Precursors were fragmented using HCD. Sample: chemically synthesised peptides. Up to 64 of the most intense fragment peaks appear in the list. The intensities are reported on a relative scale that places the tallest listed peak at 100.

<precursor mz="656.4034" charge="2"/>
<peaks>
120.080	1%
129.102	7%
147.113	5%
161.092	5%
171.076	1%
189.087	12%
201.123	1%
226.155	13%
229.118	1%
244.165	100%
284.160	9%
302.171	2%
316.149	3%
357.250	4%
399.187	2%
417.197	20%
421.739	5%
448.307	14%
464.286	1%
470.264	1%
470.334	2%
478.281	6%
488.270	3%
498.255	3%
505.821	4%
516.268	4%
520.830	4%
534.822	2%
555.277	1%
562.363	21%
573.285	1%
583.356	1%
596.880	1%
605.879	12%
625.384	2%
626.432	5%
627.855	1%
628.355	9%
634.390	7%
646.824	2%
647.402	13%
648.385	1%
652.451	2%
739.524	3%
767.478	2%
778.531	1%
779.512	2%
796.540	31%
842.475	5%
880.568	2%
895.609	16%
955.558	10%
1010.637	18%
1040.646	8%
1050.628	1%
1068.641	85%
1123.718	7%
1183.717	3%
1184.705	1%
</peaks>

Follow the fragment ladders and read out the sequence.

The 2+ precursor at m/z 656.4034 corresponds to a neutral mass of 1310.792 Da.

In the y series, reading runs from the C-terminus and begins at water plus a proton (19.018):
y1 147.113: +128.095 = K
y2 244.165: +97.052 = P
y3 357.250: +113.085 = L/I
y4 470.334: +113.084 = L/I
y5 626.432: +156.098 = R
y6 739.524: +113.092 = L/I
y7 796.540: +57.016 = G
y8 895.609: +99.069 = V
y9 1010.637: +115.028 = D
y10 1123.718: +113.081 = L/I
Last y ion to MH+: 188.08 = a gap, perhaps G + M, or S + T

Start at 1.007 (a proton) and follow the b series from the N-terminus:
b2 189.087: +188.080 = a gap, perhaps G + M, or S + T
b3 302.171: +113.084 = L/I
b4 417.197: +115.026 = D
b5 516.268: +99.071 = V
b6 573.285: +57.017 = G
b8 842.475: +269.190 = a gap, perhaps L/I + R
b9 955.558: +113.083 = L/I
b10 1068.641: +113.083 = L/I
Gap from the last b ion to MH+ - H2O: 225.15 = a gap, perhaps K + P

Partial sequence: {188.080}LDVGLRLLPK. L = Leu or Ile.

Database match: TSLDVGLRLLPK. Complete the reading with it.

188.080 = TS (calculated 188.080)
The peptide's calculated mass is 1310.792 Da.

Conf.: high, 99%
Peak identities: 244.165: y2, 1068.641: b10, 796.540: y7, 562.363: y10^2, 417.197: b4, 1010.637: y9, 895.609: y8, 448.307: y8^2, 647.402: p-H2O^2, 226.155: y2-H2O, 605.879: y11^2, 189.087: b2, 955.558: b9, 284.160: b3-H2O, 1040.646: a10, 1123.718: y10, 129.102: y1-H2O, 478.281: b9^2, 147.113: y1, 161.092: a2, 421.739: b8^2, 842.475: b8, 626.432: y5, 505.821: y9^2, 357.250: y3, 516.268: b5, 498.255: b5-H2O, 316.149: internal-SLD, 739.524: y6, 488.270: a5, 399.187: b4-H2O, 534.822: b10^2, 302.171: b3, 470.334: y4, 779.512: y7-NH3, 1050.628: b10-H2O, 583.356: b11^2, 573.285: b6, 171.076: b2-H2O, 229.118: internal-LD, 201.123: internal-SL, 555.277: b6-H2O, 596.880: y11-H2O^2